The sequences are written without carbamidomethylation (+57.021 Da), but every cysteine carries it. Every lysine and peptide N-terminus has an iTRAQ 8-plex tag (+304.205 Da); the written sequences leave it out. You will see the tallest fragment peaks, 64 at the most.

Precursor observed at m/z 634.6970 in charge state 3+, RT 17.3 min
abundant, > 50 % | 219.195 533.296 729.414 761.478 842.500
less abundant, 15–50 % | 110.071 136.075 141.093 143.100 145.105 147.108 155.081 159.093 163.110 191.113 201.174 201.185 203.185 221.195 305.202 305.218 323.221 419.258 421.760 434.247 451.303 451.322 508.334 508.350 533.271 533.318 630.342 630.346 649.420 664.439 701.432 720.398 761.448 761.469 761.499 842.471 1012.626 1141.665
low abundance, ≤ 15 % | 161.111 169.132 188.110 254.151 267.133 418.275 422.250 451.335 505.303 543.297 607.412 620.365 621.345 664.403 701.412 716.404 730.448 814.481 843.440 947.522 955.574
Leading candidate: NNPVLIGEPGVGK (weak); NNPVIIGEPGVGK (weak)
I/L variants: identical fragment masses.
Measured neutral mass: 1901.069 Da
Peaks accounted for (best match): [(761.478, "y5"), (729.414, "b4"), (533.296, "b2"), (842.500, "b5"), (508.334, "y2"), (451.322, "y1"), (664.439, "y4"), (419.258, "b1"), (1141.665, "b8"), (630.346, "b3"), (1012.626, "b7"), (607.412, "y3"), (955.574, "b6"), (505.303, "a2"), (947.522, "y7"), (701.412, "a4"), (254.151, "PGV internal")]

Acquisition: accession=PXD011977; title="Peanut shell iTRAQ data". Derived from Arachis hypogaea. Recorded for this sample: run type: fraction series; material: shell; extract: high-pH reversed-phase peptide fraction; itraq channels: mixed treatment conditions. Digestion protease: trypsin. Analysis was carried out on TripleTOF 5600.